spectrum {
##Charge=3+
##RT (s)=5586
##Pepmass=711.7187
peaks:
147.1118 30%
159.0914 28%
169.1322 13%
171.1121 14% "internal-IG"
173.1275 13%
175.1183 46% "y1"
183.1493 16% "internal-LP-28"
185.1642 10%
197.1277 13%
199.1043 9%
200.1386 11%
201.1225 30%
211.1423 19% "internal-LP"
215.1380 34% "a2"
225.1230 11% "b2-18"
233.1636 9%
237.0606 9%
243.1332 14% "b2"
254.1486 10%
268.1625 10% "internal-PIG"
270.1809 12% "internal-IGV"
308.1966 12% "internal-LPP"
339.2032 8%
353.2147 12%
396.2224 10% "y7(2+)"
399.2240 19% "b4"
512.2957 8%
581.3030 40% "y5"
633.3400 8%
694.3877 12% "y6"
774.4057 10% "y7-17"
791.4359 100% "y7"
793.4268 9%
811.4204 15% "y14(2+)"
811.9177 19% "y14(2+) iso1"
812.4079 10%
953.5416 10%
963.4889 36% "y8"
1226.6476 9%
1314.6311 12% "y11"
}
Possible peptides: {"EIGVLPPIGFFD[Carbamidomethyl]PLGFTTR": 0.90}
PTMs: carbamidomethylation on D12 | Molecular formula: C102H153N23O27 | Share of listed intensity explained: 64% | From protein: Protein fucoxanthin chlorophyll a/c protein (Lhcf17, B7GC99) | Location: 39-57 | Residues whose order the peaks leave open: E1-I2, G3-V4, P6-I8, G9-F11, G15-T18

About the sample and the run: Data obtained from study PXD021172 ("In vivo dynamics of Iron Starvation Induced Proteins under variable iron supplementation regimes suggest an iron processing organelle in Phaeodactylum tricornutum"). In terms of species, the sample is from Phaeodactylum tricornutum. Sample details: material: cells. Digested with trypsin. Note that the instrument was Q Exactive Plus.